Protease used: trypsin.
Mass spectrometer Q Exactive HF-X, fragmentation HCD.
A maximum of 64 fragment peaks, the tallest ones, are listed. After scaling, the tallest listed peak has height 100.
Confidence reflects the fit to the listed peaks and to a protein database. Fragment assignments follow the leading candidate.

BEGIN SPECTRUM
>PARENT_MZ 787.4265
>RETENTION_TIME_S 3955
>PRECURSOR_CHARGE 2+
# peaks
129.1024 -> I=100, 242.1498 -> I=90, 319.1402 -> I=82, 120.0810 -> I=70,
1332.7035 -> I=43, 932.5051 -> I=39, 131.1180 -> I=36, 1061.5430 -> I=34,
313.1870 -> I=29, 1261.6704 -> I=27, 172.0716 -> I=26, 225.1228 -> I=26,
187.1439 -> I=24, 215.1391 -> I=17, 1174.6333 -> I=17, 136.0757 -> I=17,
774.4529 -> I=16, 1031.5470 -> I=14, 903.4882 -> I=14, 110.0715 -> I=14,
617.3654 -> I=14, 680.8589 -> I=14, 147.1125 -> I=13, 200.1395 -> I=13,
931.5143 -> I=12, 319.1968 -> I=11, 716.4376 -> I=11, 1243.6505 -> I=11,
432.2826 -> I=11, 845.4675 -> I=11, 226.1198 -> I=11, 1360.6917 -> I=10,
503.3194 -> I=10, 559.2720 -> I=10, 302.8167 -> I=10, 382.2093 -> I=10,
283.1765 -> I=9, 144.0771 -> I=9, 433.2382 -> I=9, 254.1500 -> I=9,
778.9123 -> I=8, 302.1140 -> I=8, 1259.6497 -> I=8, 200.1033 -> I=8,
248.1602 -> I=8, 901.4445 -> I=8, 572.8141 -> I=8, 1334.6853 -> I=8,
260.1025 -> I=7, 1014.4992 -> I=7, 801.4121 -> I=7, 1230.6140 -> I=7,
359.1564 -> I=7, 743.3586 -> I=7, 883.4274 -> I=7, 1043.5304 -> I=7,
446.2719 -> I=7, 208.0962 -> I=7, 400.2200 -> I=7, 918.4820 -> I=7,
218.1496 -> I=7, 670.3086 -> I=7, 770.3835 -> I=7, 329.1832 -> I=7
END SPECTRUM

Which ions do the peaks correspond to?
ion	m/z
y1-H2O	129.1024
y1	147.1125
b2-NH3	225.1228
b2	242.1498
y2	248.1602
b3	313.1870
y3	319.1968
b4-H2O	382.2093
b4	400.2200
y4	432.2826
y5	503.3194
y6	617.3654
y7	716.4376
prec-NH3++	778.9123
y8	845.4675
y9	932.5051
y10-H2O	1043.5304
y10	1061.5430
y11	1174.6333
y12-H2O	1243.6505
y12	1261.6704
y13	1332.7035

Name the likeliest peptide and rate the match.
LQASLESEVNALATK, 99%

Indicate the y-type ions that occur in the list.
y1, y2, y3, y4, y5, y6, y7, y8, y9, y10, y11, y12 and y13.